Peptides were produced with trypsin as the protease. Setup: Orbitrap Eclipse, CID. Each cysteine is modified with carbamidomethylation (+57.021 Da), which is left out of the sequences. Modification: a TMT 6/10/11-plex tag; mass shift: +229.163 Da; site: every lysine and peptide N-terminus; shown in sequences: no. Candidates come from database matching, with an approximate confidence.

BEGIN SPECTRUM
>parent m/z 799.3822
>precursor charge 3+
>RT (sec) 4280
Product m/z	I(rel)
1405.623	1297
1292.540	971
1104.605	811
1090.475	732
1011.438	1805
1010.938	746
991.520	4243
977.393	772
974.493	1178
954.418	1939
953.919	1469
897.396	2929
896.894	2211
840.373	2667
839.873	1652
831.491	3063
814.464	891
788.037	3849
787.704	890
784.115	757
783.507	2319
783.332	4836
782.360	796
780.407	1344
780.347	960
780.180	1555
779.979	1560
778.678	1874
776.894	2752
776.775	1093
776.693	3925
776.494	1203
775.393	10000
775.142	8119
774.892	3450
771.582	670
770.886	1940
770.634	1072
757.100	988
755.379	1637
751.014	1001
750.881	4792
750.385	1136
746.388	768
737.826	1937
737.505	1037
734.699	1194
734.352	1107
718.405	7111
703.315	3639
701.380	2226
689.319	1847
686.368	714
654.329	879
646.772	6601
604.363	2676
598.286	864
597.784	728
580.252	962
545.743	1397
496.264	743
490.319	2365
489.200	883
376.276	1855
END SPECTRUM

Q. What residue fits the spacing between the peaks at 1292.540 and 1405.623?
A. With a residue mass of 113.084, leucine or isoleucine (L/I) matches the gap of 113.083.

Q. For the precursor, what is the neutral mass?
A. 2395.125 Da, i.e. (m/z − 1.00728) × 3.

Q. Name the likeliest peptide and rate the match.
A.
1. VHNS(ph)DDLSDICINNNK (prob. 0.99)

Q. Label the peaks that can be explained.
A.
376.276	y1
489.200	b6^2
490.319	y2
496.264	y6^2
545.743	b7^2
580.252	b8-H2O^2
597.784	b9-H3PO4^2
598.286	b9-H3PO4^2 M+1
604.363	y3
646.772	b9^2
654.329	b10-H3PO4^2
701.380	y4-NH3
703.315	b10^2
718.405	y4
783.332	b11^2
814.464	y5-NH3
831.491	y5
839.873	b12^2
840.373	b12^2 M+1
896.894	b13^2
897.396	b13^2 M+1
953.919	b14^2
954.418	b14^2 M+1
974.493	y6-NH3
977.393	b6
991.520	y6
1010.938	b15^2
1090.475	b7
1104.605	y7
1292.540	b9
1405.623	b10

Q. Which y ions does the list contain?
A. y1, y2, y3, y4, y5, y6 and y7.

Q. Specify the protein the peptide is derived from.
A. Uncharacterized protein (PF3D7_0703900, A0A143ZY62), residues 871 to 886.

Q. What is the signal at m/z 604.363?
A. m/z: 604.363 | Ion: y3 | Description: the last 3 residues (NNK), charge 1+

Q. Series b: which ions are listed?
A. b6, b7, b9, b10, b11, b12, b13, b14 and b15.